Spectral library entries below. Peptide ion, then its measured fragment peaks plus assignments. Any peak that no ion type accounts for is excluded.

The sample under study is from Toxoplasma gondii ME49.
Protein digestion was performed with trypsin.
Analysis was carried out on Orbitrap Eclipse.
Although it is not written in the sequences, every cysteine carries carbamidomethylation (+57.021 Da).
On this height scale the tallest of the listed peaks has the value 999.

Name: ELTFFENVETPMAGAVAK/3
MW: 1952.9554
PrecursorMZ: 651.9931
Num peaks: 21
120.080 494 immonium F
129.102 127 y(1)-H2O
147.112 128 y(1)
201.123 284 y(2)-NH3
215.139 238 a(2)
229.119 96 int. VE
243.135 117 b(2)
326.173 145 b(3)-H2O
372.707 342 y(8)²⁺
391.162 142 int. FEN
428.197 153 int. PMAGA
445.280 109 y(5)
473.238 118 b(4)-H2O
516.315 308 y(6)
647.356 262 y(7)
744.409 999 y(8)
845.459 334 y(9)
863.396 118 b(7)-H2O
881.396 85 b(7)
962.468 118 b(8)-H2O
974.499 288 y(10)
Conf.: very strong